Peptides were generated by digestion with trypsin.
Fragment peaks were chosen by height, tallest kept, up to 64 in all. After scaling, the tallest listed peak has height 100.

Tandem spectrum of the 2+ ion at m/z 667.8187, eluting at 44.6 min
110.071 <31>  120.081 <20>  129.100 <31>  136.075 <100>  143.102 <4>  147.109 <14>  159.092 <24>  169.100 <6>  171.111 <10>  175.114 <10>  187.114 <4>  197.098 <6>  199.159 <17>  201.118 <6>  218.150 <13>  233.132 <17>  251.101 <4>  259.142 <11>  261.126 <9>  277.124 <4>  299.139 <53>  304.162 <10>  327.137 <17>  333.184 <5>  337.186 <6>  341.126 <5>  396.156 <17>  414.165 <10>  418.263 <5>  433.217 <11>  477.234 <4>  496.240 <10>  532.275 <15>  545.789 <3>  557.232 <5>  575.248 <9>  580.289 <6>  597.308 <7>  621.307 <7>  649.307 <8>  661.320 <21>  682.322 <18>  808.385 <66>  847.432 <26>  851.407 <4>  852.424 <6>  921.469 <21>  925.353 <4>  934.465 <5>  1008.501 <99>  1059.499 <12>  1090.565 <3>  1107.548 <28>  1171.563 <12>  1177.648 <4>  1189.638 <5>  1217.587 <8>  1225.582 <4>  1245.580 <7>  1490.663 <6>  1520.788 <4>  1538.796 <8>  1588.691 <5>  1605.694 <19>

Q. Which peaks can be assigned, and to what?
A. {"immonium F": 120.08, "immonium Y": 136.08, "YS internal": 251.10, "a2": 299.14, "y2": 304.16, "b2": 327.14, "b3-H2O": 396.16, "b3": 414.17, "SIFE internal": 477.23, "y8-NH3 2+": 496.24, "y4": 532.28, "y5": 661.32, "y6": 808.39, "y7": 921.47, "y8": 1008.50, "y9": 1171.56}

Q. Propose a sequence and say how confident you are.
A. YYSIFEVEER (high, 99%)

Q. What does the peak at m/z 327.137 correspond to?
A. The peak at m/z 327.137 comes from b2, that is, the first 2 residues (YY), charge 1+.

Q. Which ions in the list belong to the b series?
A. b2 and b3.

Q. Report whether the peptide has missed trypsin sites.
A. No, none.